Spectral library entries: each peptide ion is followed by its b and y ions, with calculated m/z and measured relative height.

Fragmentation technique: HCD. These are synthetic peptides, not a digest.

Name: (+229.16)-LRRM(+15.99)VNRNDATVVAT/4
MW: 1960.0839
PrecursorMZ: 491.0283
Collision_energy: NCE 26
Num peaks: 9
120.0655 27 y1
191.1026 12 y2
467.5963 5 b9+++
491.2753 5 b10+++
524.9578 4 b11+++
557.9807 48 b12+++
591.0035 100 b13+++
614.6825 80 b14+++
836.4673 2 b12++

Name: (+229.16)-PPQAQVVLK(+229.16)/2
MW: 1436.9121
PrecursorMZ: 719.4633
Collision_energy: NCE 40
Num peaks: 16
327.2230 9 b1
344.2520 3 y4++
376.2757 100 y1
489.3598 60 y2
552.3343 35 b3
588.4282 55 y3
623.3714 42 b4
687.4966 29 y4
751.4300 81 b5
815.5552 23 y5
850.4984 62 b6
886.5923 27 y6
949.5668 49 b7
1014.6509 14 y7
1062.6509 23 b8
1111.7036 54 y8

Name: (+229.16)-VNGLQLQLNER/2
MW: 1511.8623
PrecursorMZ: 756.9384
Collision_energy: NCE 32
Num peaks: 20
175.1190 70 y1
304.1616 5 y2
329.2386 76 b1
418.2045 11 y3
443.2816 33 b2
500.3030 21 b3
531.2885 12 y4
613.3871 35 b4
659.3471 9 y5
741.4457 54 b5
772.4312 16 y6
854.5297 39 b6
900.4897 26 y7
982.5883 48 b7
1013.5738 11 y8
1070.5953 34 y9
1095.6724 20 b8
1184.6382 100 y10
1209.7153 9 b9
1338.7579 40 b10

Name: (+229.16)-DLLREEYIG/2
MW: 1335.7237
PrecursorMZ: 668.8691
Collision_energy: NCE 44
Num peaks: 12
189.1234 6 y2
345.1971 100 b1
364.2368 10 b4++
428.7581 4 b5++
458.2812 33 b2
493.2794 14 b6++
571.3653 16 b3
574.8111 4 b7++
766.3730 2 y6
879.4570 4 y7
985.5516 2 b6
992.5411 37 y8

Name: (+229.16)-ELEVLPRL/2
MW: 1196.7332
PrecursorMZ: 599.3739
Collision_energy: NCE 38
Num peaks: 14
132.1019 2 y1
288.2030 2 y2
359.2128 46 b1
385.2558 25 y3
472.2969 21 b2
498.3398 10 y4
533.8265 36 b7++
597.4083 37 y5
601.3395 99 b3
700.4079 100 b4
726.4509 25 y6
813.4919 81 b5
839.5349 37 y7
910.5447 3 b6

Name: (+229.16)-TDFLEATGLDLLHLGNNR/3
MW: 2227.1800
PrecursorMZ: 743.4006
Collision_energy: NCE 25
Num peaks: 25
175.1190 26 y1
289.1619 10 y2
355.6883 75 y6++
412.2303 16 y7++
460.2263 67 y4
468.7723 18 y8++
526.2858 14 y9++
573.3104 48 y5
593.3132 15 b3
611.3386 13 y11++
661.8624 12 y12++
697.3810 14 y13++
706.3973 18 b4
710.3693 100 y6
823.4533 37 y7
828.4457 80 b13++
835.4399 30 b5
884.9878 43 b14++
906.4770 41 b6
936.5374 21 y8
1007.5247 18 b7
1027.5414 16 b17++
1051.5643 33 y9
1064.5461 18 b8
1292.6571 15 b10

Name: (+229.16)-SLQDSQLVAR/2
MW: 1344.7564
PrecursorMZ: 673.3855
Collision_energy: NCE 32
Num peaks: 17
175.1190 2 y1
246.1561 1 y2
317.2022 1 b1
345.2245 1 y3
430.2863 1 b2
458.3085 1 y4
558.3448 1 b3
586.3671 1 y5
673.3718 100 b4
760.4039 1 b5
788.4261 1 y7
888.4624 2 b6
916.4847 1 y8
1001.5465 1 b7
1029.5687 1 y9
1100.6149 1 b8
1171.6520 1 b9

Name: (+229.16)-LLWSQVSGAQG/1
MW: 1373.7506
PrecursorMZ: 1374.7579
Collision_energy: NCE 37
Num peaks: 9
343.2543 89 b1
456.3383 100 b2
642.4177 47 b3
729.4497 44 b4
857.5082 56 b5
956.5767 22 b6
1043.6086 9 b7
1100.6301 11 b8
1171.6672 5 b9

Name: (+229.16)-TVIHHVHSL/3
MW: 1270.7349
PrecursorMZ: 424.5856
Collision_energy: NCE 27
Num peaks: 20
110.0706 100 immonium H
132.1019 22 y1
219.1339 52 y2
296.6637 20 y5++
331.2179 3 b1
340.7183 15 b4++
356.1928 36 y3
365.1932 10 y6++
409.2477 65 b5++
430.2863 50 b2
455.2613 8 y4
458.7820 55 b6++
527.3114 64 b7++
543.3704 75 b3
570.8274 21 b8++
592.3202 26 y5
680.4293 45 b4
729.3791 8 y6
817.4882 7 b5
916.5566 16 b6

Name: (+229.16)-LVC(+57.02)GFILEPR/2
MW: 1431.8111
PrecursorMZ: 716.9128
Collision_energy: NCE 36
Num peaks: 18
175.1190 11 y1
272.1717 100 y2
343.2543 25 b1
401.2143 2 y3
442.3227 14 b2
514.2984 2 y4
602.3533 7 b3
627.3824 2 y5
659.3748 10 b4
774.4509 2 y6
806.4432 30 b5
831.4723 7 y7
919.5273 27 b6
991.5030 15 y8
1032.6113 17 b7
1090.5714 21 y9
1161.6539 28 b8
1258.7067 2 b9